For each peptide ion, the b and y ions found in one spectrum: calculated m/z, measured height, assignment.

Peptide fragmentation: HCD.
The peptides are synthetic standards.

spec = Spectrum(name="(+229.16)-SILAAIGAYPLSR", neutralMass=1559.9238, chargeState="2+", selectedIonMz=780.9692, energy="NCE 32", ions=[(175.119, 55, "y1"), (317.202, 70, "b1"), (430.286, 72, "b2"), (472.288, 41, "y4"), (543.370, 79, "b3"), (614.407, 62, "b4"), (635.351, 19, "y5"), (685.445, 73, "b5"), (706.388, 21, "y6"), (763.410, 100, "y7"), (798.529, 74, "b6"), (855.550, 26, "b7"), (876.494, 70, "y8"), (926.587, 56, "b8"), (947.531, 70, "y9"), (1018.568, 86, "y10"), (1089.651, 92, "b9"), (1131.652, 76, "y11"), (1244.736, 37, "y12"), (1386.819, 12, "b12")])

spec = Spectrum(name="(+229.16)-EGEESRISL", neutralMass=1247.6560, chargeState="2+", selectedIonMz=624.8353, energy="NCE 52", ions=[(132.102, 27, "y1"), (219.134, 36, "y2"), (332.218, 9, "y3"), (359.213, 69, "b1"), (416.234, 50, "b2"), (445.733, 2, "y8++"), (459.230, 8, "b6++"), (488.319, 5, "y4"), (545.277, 100, "b3"), (575.351, 17, "y5"), (674.319, 49, "b4"), (704.394, 3, "y6"), (761.352, 22, "b5"), (890.458, 6, "y8")])

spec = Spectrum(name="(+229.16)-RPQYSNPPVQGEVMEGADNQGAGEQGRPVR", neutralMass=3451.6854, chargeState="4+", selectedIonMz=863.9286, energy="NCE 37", ions=[(175.119, 29, "y1"), (292.685, 1, "y5++"), (306.195, 3, "b3++"), (356.714, 11, "y6++"), (371.240, 25, "y3"), (386.271, 16, "b1"), (387.727, 3, "b4++"), (421.236, 1, "y7++"), (431.243, 11, "b5++"), (449.746, 1, "y8++"), (483.324, 1, "b2"), (485.265, 5, "y9++"), (488.264, 88, "b6++"), (513.776, 7, "y10++"), (536.790, 91, "b7++"), (577.805, 5, "y11++"), (584.363, 3, "y5"), (585.317, 24, "b8++"), (611.383, 1, "b3"), (634.826, 100, "y12++"), (692.340, 7, "y13++"), (698.880, 23, "b10++"), (712.421, 8, "y6"), (727.391, 13, "b11++"), (756.369, 43, "y15++"), (774.446, 4, "b4"), (791.912, 37, "b12++"), (794.380, 1, "y23+++"), (820.890, 17, "y16++"), (826.731, 23, "y24+++"), (841.447, 13, "b13++"), (861.478, 8, "b5"), (886.411, 28, "y17++"), (906.967, 3, "b14++"), (935.945, 20, "y18++"), (971.488, 4, "b15++"), (975.521, 84, "b6"), (999.999, 1, "b16++"), (1000.466, 11, "y19++"), (1026.544, 5, "y10"), (1028.977, 39, "y20++"), (1072.574, 1, "b7"), (1093.006, 24, "y21++"), (1142.540, 9, "y22++"), (1191.067, 23, "y23++"), (1239.593, 9, "y24++"), (1268.645, 16, "y12"), (1396.753, 3, "b10"), (1582.818, 3, "b12")])

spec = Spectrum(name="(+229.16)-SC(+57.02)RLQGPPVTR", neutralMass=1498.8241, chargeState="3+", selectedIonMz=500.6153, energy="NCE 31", ions=[(175.119, 100, "y1"), (276.167, 6, "y2"), (285.174, 22, "y5++"), (313.685, 3, "y6++"), (317.171, 21, "b3++"), (317.202, 4, "b1"), (373.713, 6, "b4++"), (434.256, 3, "y8++"), (437.742, 9, "b5++"), (466.253, 60, "b6++"), (472.288, 29, "y4"), (512.307, 4, "y9++"), (514.779, 19, "b7++"), (563.305, 16, "b8++"), (569.341, 51, "y5"), (592.322, 10, "y10++"), (612.840, 89, "b9++"), (626.362, 52, "y6"), (663.364, 85, "b10++"), (754.421, 18, "y7"), (867.505, 14, "y8")])

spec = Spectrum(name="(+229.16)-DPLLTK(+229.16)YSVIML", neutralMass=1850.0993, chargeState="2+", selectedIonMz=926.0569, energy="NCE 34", ions=[(263.142, 4, "y2"), (345.197, 100, "b1"), (442.250, 5, "b2"), (555.334, 11, "b3"), (563.865, 16, "b6++"), (645.397, 20, "b7++"), (668.418, 11, "b4"), (688.913, 80, "b8++"), (738.447, 82, "b9++"), (769.466, 5, "b5"), (794.989, 76, "b10++"), (860.510, 26, "b11++"), (1082.648, 4, "y7"), (1183.696, 6, "y8"), (1296.780, 2, "y9"), (1376.819, 2, "b8"), (1506.917, 14, "y11")])

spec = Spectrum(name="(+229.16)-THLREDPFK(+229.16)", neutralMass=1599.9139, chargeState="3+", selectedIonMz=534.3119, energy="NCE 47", ions=[(234.642, 11, "b2++"), (291.184, 3, "b3++"), (310.702, 4, "y3++"), (331.218, 27, "b1"), (369.235, 26, "b4++"), (376.276, 100, "y1"), (433.756, 20, "b5++"), (468.277, 69, "b2"), (491.269, 77, "b6++"), (523.344, 39, "y2"), (581.361, 15, "b3"), (620.397, 85, "y3"), (735.424, 3, "y4"), (981.531, 4, "b6")])

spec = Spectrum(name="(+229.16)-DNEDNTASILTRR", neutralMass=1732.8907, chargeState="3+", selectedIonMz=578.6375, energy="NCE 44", ions=[(166.114, 2, "y2++"), (175.119, 100, "y1"), (216.638, 1, "y3++"), (273.180, 6, "y4++"), (329.722, 5, "y5++"), (331.220, 3, "y2"), (345.197, 32, "b1"), (373.238, 9, "y6++"), (408.756, 9, "y7++"), (432.268, 9, "y3"), (459.240, 42, "b2"), (516.301, 20, "y9++"), (545.352, 11, "y4"), (573.815, 4, "y10++"), (588.283, 42, "b3"), (658.436, 3, "y5"), (695.358, 7, "y12++"), (703.310, 88, "b4"), (745.468, 8, "y6"), (780.397, 3, "b12++"), (816.505, 4, "y7"), (817.353, 34, "b5"), (917.553, 1, "y8"), (918.400, 7, "b6"), (989.437, 3, "b7"), (1076.469, 3, "b8")])

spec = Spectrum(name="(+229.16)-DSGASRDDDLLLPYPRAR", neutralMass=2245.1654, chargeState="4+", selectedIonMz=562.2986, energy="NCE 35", ions=[(175.119, 7, "y1"), (246.156, 3, "y2"), (250.159, 6, "y4++"), (345.197, 11, "b1"), (380.217, 47, "y6++"), (402.214, 6, "b6++"), (432.229, 2, "b2"), (436.759, 16, "y7++"), (459.728, 7, "b7++"), (489.251, 9, "b3"), (493.301, 10, "y8++"), (499.310, 16, "y4"), (517.241, 30, "b8++"), (549.843, 37, "y9++"), (560.288, 14, "b4"), (574.755, 100, "b9++"), (605.655, 2, "y16+++"), (607.356, 18, "y10++"), (631.297, 69, "b10++"), (634.666, 13, "y17+++"), (647.320, 5, "b5"), (662.373, 5, "y5"), (664.870, 10, "y11++"), (667.680, 6, "b16+++"), (687.839, 85, "b11++"), (691.359, 2, "b17+++"), (722.383, 12, "y12++"), (744.381, 30, "b12++"), (759.426, 37, "y6"), (872.510, 2, "y7")])

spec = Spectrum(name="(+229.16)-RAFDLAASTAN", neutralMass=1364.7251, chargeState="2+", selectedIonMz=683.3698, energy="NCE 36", ions=[(133.061, 78, "y1"), (204.098, 51, "y2"), (305.146, 9, "y3"), (386.271, 9, "b1"), (392.178, 5, "y4"), (416.748, 31, "b5++"), (452.266, 83, "b6++"), (457.308, 3, "b2"), (463.215, 1, "y5"), (487.785, 100, "b7++"), (531.301, 81, "b8++"), (581.825, 42, "b9++"), (604.377, 3, "b3"), (617.343, 18, "b10++"), (719.404, 29, "b4"), (832.488, 6, "b5"), (903.525, 14, "b6"), (974.562, 13, "b7"), (1061.594, 8, "b8"), (1162.642, 3, "b9")])

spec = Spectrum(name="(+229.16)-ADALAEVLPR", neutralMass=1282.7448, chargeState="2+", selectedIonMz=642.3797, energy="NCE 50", ions=[(175.119, 62, "y1"), (272.172, 53, "y2"), (301.207, 20, "b1"), (385.256, 10, "y3"), (416.234, 100, "b2"), (484.324, 22, "y4"), (487.271, 85, "b3"), (600.355, 83, "b4"), (613.367, 2, "y5"), (671.393, 76, "b5"), (684.404, 5, "y6"), (797.488, 2, "y7"), (800.435, 49, "b6"), (868.525, 12, "y8"), (899.504, 3, "b7"), (983.552, 1, "y9")])

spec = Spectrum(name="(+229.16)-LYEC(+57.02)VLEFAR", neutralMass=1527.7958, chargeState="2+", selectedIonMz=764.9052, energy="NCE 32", ions=[(175.119, 74, "y1"), (246.156, 8, "y2"), (343.254, 89, "b1"), (393.224, 69, "y3"), (506.318, 31, "b2"), (522.267, 11, "y4"), (635.360, 48, "b3"), (734.420, 13, "y6"), (795.391, 34, "b4"), (894.450, 100, "y7"), (1007.543, 35, "b6"), (1023.493, 29, "y8"), (1136.586, 72, "b7"), (1186.556, 86, "y9"), (1283.654, 18, "b8"), (1354.691, 21, "b9")])